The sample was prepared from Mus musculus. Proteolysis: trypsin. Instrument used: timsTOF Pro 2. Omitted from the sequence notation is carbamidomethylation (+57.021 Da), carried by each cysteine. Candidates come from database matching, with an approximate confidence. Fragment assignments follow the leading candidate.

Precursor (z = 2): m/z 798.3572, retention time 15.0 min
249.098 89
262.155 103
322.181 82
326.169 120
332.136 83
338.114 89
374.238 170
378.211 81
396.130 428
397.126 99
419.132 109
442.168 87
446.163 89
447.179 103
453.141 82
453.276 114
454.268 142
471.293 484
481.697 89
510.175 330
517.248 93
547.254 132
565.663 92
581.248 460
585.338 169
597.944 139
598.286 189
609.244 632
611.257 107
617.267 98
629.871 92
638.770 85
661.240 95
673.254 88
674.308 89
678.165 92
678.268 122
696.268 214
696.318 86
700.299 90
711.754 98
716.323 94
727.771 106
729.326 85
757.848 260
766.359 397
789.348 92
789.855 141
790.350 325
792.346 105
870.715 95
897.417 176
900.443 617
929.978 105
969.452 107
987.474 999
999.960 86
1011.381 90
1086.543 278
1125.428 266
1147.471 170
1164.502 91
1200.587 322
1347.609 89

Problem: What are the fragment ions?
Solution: y3 (374.238); y4 (471.293); y5 (585.338); y8 (900.443); y9 (987.474); y10 (1086.543); y11 (1200.587); y12 (1347.609); y12^2+ (674.308); b2 (249.098); b3 (396.130); b4 (510.175); b5 (609.244); b6 (696.268); b9 (1011.381); b10 (1125.428); y4-17 (454.268); y9-18 (969.452); b3-64 (332.136); b6-18 (678.268); a5 (581.248); prec-64^2+ (766.359); prec-18^2+ (789.348); prec-17^2+ (789.855)

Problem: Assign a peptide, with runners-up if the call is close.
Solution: {"(pyro)-QHM(ox)NVSGEENPLNK": 0.99}

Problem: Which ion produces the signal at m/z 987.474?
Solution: m/z 987.474 is assigned as y9, that is, the last 9 residues (SGEENPLNK), charge 1+.

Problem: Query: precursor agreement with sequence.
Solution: The m/z calculates to 798.3596, so the error is -3.0 ppm.

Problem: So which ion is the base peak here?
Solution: The ion observed at m/z 987.474 is y9. It represents the last 9 residues (SGEENPLNK), charge 1+.